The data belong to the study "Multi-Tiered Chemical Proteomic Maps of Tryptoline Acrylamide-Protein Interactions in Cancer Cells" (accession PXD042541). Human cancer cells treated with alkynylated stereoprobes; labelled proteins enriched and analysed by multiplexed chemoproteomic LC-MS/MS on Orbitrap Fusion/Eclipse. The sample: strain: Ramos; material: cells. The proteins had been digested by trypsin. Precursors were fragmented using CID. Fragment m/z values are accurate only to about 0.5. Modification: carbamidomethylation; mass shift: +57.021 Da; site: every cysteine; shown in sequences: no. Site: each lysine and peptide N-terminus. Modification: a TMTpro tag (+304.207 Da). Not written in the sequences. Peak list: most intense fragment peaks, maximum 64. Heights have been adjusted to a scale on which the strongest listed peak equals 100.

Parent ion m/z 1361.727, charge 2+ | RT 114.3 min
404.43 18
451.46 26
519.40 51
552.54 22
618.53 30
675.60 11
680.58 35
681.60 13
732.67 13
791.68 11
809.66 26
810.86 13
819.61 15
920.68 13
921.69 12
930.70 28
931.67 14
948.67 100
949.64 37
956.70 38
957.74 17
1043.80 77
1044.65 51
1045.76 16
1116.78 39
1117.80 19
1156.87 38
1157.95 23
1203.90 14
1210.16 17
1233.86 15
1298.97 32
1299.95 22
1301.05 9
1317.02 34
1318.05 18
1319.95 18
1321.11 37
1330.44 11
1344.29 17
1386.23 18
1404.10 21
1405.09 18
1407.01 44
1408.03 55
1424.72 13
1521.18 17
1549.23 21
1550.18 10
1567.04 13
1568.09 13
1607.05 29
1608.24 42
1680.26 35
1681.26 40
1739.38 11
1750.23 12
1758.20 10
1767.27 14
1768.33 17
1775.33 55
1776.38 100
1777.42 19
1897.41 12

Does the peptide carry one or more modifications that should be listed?
No.

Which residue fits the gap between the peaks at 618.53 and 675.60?
Spacing 57.07 -> glycine (G), residue mass 57.02.

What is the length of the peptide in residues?
Its length is 21 residues.

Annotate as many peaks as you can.
y1 +K at 451.46, y2 +T at 552.54, y4 +GA at 680.58, y5 +E at 809.66, y6 +F at 956.70, y7 +S at 1043.80, y8 +L at 1156.87, y9 +Y at 1319.95, y10 +S at 1407.01, y12 +SL at 1607.05, y14 +PA at 1775.33, b1 +V at 404.43, b2 +D at 519.40, b3 +V at 618.53, b4 +G at 675.60, b5 +G at 732.67, b6 +S at 819.61, b7 +E at 948.67, b8 +P at 1045.76, b9 +A at 1116.78, b10 +S at 1203.90, b11 +L at 1317.02, b13 +SY at 1567.04, y14-NH3 at 1758.20, b7-H2O at 930.70, a7 at 920.68, a6 or y5-H2O at 791.68, y4 iso1 at 681.60, b7-H2O iso1 at 931.67, b7 iso1 at 949.64, y6 iso1 at 957.74, y7 iso1 at 1044.65, b9 iso1 at 1117.80, y8 iso1 at 1157.95, b11 iso1 at 1318.05, b13 iso1 at 1568.09

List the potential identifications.
- VDVGGSEPASLSYLSFEGATK, 99%

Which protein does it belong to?
Exosome complex component RRP40 (EXOSC3, Q9NQT5), residues 131 to 151.